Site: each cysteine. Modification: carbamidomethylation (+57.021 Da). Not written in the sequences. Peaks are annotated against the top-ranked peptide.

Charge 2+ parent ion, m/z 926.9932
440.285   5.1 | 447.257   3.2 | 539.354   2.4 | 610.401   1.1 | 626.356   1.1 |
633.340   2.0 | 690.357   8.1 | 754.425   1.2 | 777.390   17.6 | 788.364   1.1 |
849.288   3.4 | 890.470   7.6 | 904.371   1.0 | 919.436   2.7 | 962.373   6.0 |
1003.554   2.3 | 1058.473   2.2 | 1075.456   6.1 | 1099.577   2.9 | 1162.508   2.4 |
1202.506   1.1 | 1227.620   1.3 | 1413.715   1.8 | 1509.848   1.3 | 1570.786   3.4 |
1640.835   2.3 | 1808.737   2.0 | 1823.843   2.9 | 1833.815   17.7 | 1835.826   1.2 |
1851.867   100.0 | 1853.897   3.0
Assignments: 440.285 = y4; 539.354 = y5 +V; 610.401 = y6 +A; 1099.577 = y11; 1227.620 = y12 +Q; 1640.835 = y16; 626.356 = b6; 1413.715 = b14
Sequences that fit:
1. VLALNDQGDGPYAVPVPK | strong
PTMs: none
Chemical formula: C84H133N21O26
Calculated mass: 1851.9731 Da
Error: -0.7 ppm
Matched intensity: 8%
Cleavages seen: 6 of 17
Observed mass: 1851.972 Da
Order not shown by the fragments: V1-L2, A3-D6, G8-Y12, P15-K18

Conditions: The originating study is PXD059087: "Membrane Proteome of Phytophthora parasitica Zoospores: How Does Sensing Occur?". The material is from Phytophthora nicotianae. Sample conditions: material: zoospore cell body membrane fraction; time: zoospore stage; medium: V8 liquid medium, then 2% water agar for 7 days, zoospores released in water; extract: membrane-enriched (Mem-PER), SDS-PAGE gel band in-gel tryptic digest. Proteins were digested with trypsin. Run on timsTOF Pro.